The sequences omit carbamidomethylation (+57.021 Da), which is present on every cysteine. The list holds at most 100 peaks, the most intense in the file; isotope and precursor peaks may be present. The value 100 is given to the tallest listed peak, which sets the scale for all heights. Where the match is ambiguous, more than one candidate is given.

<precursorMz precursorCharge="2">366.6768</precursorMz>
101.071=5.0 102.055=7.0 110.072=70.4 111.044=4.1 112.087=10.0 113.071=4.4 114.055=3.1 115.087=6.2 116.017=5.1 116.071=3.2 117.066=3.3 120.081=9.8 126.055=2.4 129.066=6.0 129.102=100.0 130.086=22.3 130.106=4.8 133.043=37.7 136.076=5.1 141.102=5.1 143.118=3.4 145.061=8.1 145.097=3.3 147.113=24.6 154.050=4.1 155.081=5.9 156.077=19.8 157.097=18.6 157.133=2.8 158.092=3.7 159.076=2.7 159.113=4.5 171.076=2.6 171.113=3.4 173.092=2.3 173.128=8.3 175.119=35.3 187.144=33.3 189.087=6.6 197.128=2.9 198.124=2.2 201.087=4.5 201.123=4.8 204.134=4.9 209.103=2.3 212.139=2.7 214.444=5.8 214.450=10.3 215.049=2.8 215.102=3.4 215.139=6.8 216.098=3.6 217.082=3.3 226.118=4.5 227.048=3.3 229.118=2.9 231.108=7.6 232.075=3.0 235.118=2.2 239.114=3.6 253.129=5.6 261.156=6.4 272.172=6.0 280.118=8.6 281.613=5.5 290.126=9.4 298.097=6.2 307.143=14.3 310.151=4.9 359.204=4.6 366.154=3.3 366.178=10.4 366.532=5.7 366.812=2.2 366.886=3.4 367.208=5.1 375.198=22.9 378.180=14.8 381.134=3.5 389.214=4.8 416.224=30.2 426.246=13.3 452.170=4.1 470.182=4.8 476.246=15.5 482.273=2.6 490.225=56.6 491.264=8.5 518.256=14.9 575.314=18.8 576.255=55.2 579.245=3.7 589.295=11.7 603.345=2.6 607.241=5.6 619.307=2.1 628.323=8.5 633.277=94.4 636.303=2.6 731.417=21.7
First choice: VGCGSPR (near certain)
PTMs: only the fixed ones | Chemical formula: C28H49N11O10S | Precursor error: +0.8 ppm | Matched intensity: 37% | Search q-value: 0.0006 | From protein: Monofunctional C1-tetrahydrofolate synthase, mitochondrial (MTHFD1L, Q6UB35) | Taxon: Homo sapiens | Measured neutral mass: 731.339 Da | Order not shown by the fragments: none
Fragment annotation: 112.09 (R-NH3 immonium), 129.10 (a2), 130.11 (a2 iso1), 133.04 (C(cam) immonium), 157.10 (b2), 158.09 (y1-NH3), 175.12 (y1), 272.17 (y2), 280.12 (y5-NH3^2), 359.20 (y3), 416.22 (y4), 576.26 (y5), 633.28 (y6)

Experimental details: Species of origin: Homo sapiens. The sample: strain: U2OS; material: cell lysate pull-down (bound fraction); extract: nanotrap immunoprecipitation. Cleaved with trypsin. The mass spectrometer was Q Exactive HF. Charge deconvolution was applied to those fragments whose charge was readable.